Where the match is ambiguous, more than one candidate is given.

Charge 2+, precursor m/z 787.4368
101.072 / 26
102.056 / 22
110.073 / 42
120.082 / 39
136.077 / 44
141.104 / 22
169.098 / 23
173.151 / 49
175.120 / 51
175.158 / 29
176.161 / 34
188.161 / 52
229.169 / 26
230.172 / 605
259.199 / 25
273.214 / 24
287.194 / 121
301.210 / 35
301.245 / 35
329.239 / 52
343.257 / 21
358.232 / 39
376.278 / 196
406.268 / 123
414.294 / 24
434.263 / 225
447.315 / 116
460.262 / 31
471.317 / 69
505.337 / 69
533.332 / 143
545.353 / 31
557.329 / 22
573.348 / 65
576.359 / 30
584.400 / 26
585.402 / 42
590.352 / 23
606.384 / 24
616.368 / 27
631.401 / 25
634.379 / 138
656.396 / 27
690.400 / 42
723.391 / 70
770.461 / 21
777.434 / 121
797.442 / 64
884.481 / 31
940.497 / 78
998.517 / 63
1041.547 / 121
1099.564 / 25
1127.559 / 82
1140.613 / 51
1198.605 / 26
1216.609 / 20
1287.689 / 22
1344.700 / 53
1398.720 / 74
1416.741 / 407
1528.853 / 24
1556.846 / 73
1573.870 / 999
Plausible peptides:
1) [TMT6plex]-GFVTYSNEAK[TMT6plex] (near certain)
Formula: C66[13C]8H114N14[15N]2O21
Mass error: +2.3 ppm
Intensity explained: 68%
Cleavages seen: 9 of 9
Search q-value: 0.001
Measured neutral mass: 1572.859 Da
Residues whose order the peaks leave open: none
Peak assignments: imm(E) (102.056) | imm(F) (120.082) | imm(Y) (136.077) | tag ion (230.172) | a1 (259.199) | b1 (287.194) | y1 (376.278) | a2 (406.268) | b2 (434.263) | y2 (447.315) | a3 (505.337) | b3 (533.332) | y3 (576.359) | a4 (606.384) | b4-H2O (616.368) | b4 (634.379) | y4 (690.400) | y5 (777.434) | b5 (797.442) | b6 (884.481) | y6 (940.497) | b7 (998.517) | y7 (1041.547) | a8 (1099.564) | b8 (1127.559) | y8 (1140.613) | b9 (1198.605) | y9 (1287.689) | precursor (1573.870)

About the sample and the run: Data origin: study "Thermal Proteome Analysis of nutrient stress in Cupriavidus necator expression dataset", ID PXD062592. The sample under study is from Cupriavidus necator H16. The protein sample was treated with trypsin for digestion. Recorded on Q Exactive. Fragments with a clear isotope pattern were recalculated as singly charged ions.